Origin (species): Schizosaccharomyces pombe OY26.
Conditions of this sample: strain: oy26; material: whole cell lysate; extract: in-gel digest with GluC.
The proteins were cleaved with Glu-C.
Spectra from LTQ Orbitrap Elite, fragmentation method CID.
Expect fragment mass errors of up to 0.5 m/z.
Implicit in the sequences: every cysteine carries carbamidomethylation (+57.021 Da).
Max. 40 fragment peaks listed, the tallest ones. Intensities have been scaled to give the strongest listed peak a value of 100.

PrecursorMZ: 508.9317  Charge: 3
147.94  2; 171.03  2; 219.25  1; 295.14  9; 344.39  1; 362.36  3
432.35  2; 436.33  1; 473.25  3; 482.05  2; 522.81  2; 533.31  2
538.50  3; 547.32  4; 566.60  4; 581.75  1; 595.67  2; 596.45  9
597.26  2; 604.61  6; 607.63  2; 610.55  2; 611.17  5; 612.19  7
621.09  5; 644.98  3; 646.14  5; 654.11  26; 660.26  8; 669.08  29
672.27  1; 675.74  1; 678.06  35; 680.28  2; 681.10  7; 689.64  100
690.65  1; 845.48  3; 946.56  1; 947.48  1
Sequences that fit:
1. GLNFTGKARVFDAE	0.99
Elemental formula: C68H105N19O21 | Calculated monoisotopic mass: 1523.7732 Da | Bond coverage: 7 of 13 | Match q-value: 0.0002 | Protein match: Dihydroxy-acid dehydratase, mitochondrial (SPAC17G8.06c, Q10318) | Organism: Schizosaccharomyces pombe | Measured neutral mass: 1523.773 Da
Ion assignments: 147.94: y1, 547.32: y10²⁺, 621.09: y11²⁺, 678.06: y12²⁺, 171.03: b2, 473.25: b9²⁺, 596.45: b11²⁺, 654.11: b12²⁺, 689.64: b13²⁺, 538.50: y10-H2O²⁺, 669.08: y12-H2O²⁺, 644.98: b12-H2O²⁺